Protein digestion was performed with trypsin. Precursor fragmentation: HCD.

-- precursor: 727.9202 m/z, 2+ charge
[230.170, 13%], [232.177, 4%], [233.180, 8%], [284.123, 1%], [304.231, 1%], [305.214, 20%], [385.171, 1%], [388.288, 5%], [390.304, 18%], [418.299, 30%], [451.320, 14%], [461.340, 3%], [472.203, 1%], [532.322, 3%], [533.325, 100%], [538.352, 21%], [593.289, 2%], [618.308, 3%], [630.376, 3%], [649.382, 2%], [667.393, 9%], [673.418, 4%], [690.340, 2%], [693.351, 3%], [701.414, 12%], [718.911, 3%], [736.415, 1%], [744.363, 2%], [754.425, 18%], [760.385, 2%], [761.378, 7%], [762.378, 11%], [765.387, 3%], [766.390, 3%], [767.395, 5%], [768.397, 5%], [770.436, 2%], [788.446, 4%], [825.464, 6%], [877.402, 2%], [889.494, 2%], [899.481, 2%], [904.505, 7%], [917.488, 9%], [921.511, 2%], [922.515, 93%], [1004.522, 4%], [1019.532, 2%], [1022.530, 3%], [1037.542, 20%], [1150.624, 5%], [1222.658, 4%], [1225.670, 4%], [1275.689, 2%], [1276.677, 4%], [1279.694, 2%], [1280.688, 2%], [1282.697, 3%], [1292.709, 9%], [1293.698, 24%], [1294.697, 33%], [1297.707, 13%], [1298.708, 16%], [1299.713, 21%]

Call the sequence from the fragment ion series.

Since the precursor at m/z 727.9202 has charge 2+, its neutral mass is 1453.826 Da.

y series, C-terminal end first, starting from the mass of water plus a proton (19.018):
y1 451.320: +432.302 = K(+304.21)
y2 538.352: +87.032 = S
y3 667.393: +129.041 = E
y4 754.425: +87.032 = S
y5 825.464: +71.039 = A
y6 922.515: +97.051 = P
y7 1037.542: +115.027 = D
What is left from the last y ion to MH+: 417.29 = L/I with the terminal +304.21

b series, reading in from the N-terminus, initial value a proton (1.007):
b1 418.299: +417.292 = L/I with the terminal +304.21
b2 533.325: +115.026 = D
b3 630.376: +97.051 = P
b4 701.414: +71.038 = A
b5 788.446: +87.032 = S
b6 917.488: +129.042 = E
b7 1004.522: +87.034 = S
(MH+ - H2O) less the final b ion: 432.30 = K(+304.21)

Peptide match (tmtpro)-IDPASESK(tmtpro); calc. mass 1453.827 Da. These steps cannot tell L from I.

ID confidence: near certain
Identified fragments:
mz,ion
284.123,internal-DPA
305.214,whole tag
385.171,internal-PASE
390.304,a1
418.299,b1
451.320,y1
472.203,internal-PASES
533.325,b2
538.352,y2
630.376,b3
649.382,y3-H2O
667.393,y3
673.418,a4
701.414,b4
718.911,p-H2O^2
736.415,y4-H2O
754.425,y4
770.436,b5-H2O
788.446,b5
825.464,y5
889.494,a6
899.481,b6-H2O
904.505,y6-H2O
917.488,b6
922.515,y6
1004.522,b7
1019.532,y7-H2O
1037.542,y7